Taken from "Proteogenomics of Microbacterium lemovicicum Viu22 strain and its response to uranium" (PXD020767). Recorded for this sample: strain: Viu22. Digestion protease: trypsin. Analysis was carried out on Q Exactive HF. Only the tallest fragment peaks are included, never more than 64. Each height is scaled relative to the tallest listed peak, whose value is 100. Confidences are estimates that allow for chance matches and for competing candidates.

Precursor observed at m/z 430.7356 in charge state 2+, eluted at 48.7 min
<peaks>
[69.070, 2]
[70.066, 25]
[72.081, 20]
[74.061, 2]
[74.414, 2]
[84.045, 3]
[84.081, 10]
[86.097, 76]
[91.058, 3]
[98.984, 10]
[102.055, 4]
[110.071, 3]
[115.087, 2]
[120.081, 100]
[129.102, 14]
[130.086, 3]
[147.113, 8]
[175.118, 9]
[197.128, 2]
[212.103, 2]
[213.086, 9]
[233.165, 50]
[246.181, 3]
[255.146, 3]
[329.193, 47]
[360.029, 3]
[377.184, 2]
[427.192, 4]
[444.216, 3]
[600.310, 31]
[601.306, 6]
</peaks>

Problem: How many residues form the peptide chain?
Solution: Peptide length = 8 residues.

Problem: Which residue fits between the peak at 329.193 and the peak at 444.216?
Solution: Measured gap 115.023 versus residue mass 115.027: a match to aspartate (D).

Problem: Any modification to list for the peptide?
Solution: No, nothing to report.

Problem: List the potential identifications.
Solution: FIGVDGPR
Est. probability: 0.90
Alternative assignments: -

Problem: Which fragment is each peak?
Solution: y1 +R (175.118); y3 +GP (329.193); y4 +D (444.216); y6 +GV (600.310); y2-NH3 (255.146); y4-NH3 (427.192); a2 (233.165); imm P (70.066); imm V (72.081); imm L/I (86.097); imm F (120.081)